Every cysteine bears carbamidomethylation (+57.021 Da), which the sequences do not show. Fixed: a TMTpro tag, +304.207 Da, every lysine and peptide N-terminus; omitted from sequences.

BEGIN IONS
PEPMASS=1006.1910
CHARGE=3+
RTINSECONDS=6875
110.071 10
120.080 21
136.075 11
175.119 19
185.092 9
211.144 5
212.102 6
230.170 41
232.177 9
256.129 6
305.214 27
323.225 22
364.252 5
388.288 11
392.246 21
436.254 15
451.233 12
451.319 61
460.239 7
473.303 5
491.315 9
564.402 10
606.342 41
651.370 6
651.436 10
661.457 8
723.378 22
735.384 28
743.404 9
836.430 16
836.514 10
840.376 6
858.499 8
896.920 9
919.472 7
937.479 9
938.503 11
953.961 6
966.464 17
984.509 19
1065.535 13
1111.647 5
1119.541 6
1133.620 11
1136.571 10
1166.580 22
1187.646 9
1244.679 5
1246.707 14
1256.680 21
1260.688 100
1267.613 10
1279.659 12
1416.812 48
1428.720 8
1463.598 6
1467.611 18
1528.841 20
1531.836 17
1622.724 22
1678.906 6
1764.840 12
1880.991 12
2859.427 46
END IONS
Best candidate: SVDETTQAMAFDGIIFQGQSLK + a sodium ion in place of a proton (+21.982 Da) (site open)
Probability: 0.90
Protein match: Splicing factor U2AF 65 kDa subunit (U2af2, P26369)
Protein positions: 204-225
Species: Mus musculus
Observed mass: 3015.551 Da
Peak assignments:
  120.080 imm. F
  305.214 whole tag
  364.252 a1
  392.246 b1
  451.319 y1
  473.303 b2-18
  491.315 b2
  564.402 y2
  606.342 b3
  651.436 y3
  735.384 b4
  836.430 b5
  836.514 y5
  919.472 b6-18
  937.479 b6
  1065.535 b7
  1111.647 y7
  1119.541 b8-17
  1136.571 b8
  1267.613 b9
  1531.836 y11
  1622.724 b12
  1678.906 y12
  1880.991 y14

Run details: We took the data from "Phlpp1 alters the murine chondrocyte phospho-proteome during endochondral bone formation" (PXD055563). Organism: Mus musculus. Conditions of this sample: material: chondrocytes; extract: total protein (unenriched); fraction: 06. The sample was digested using trypsin. Note that the instrument was Orbitrap Fusion Lumos.